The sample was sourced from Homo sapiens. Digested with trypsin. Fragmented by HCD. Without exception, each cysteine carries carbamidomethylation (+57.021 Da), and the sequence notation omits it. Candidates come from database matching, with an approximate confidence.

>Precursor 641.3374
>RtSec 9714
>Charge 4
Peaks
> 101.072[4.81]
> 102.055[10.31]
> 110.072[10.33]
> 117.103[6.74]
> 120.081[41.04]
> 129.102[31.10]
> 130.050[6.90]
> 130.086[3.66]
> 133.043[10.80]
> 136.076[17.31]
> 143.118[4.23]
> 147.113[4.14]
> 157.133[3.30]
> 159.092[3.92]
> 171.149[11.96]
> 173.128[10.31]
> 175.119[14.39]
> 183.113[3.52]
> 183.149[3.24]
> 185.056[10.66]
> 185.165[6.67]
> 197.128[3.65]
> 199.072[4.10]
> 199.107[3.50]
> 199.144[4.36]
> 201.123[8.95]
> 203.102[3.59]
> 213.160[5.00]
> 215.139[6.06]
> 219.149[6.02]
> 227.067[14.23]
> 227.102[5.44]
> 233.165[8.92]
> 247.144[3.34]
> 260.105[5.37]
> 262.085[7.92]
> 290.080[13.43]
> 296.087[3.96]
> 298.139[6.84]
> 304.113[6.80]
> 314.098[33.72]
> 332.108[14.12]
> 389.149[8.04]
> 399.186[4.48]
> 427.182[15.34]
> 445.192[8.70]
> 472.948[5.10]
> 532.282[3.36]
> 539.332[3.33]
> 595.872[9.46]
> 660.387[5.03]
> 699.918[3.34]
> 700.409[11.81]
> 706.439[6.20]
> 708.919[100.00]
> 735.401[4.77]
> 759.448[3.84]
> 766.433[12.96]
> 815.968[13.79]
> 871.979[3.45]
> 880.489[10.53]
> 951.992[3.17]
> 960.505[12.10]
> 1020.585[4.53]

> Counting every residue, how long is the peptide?
Residue count: 21.

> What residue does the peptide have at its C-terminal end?
Arginine, i.e. R.

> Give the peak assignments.
a1 102.055
immonium F 120.081
b1 130.050
immonium C(cam) 133.043
internal VV-CO 171.149
internal SL-CO 173.128
y1 175.119
internal SL-H2O 183.113
internal LV-CO 185.165
internal LT-H2O 197.128
internal PE-CO 199.107
internal VV 199.144
internal SL 201.123
internal LV 213.160
internal LT 215.139
b2-H2O 227.067
internal PE 227.102
internal VC 260.105
internal CE-CO 262.085
internal CE 290.080
a3 304.113
b3-H2O 314.098
b3 332.108
internal VCE 389.149
b4-H2O 427.182
b4 445.192
y11+++ 472.948
y8++ 539.332
y9++ 595.872
y10++ 660.387
y11-H2O++ 699.918
y11-NH3++ 700.409
y11++ 708.919
y12++ 766.433
y13++ 815.968
y14-NH3++ 871.979
y14++ 880.489
y15-NH3++ 951.992
y15++ 960.505

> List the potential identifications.
[Acetyl]-SDSLVVCEVDPELTEKLRKFR
Probability correct: 99%

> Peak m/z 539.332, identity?
At m/z 539.332: y8++, corresponding to the last 8 residues (TEKLRKFR), charge 2+.

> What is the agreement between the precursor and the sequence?
Calc. m/z 641.3363, error +1.8 ppm.

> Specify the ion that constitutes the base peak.
m/z 708.919 is due to y11++, that is, the last 11 residues (PELTEKLRKFR), charge 2+.

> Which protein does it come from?
Glia maturation factor gamma (GMFG, O60234), residues 2 to 22.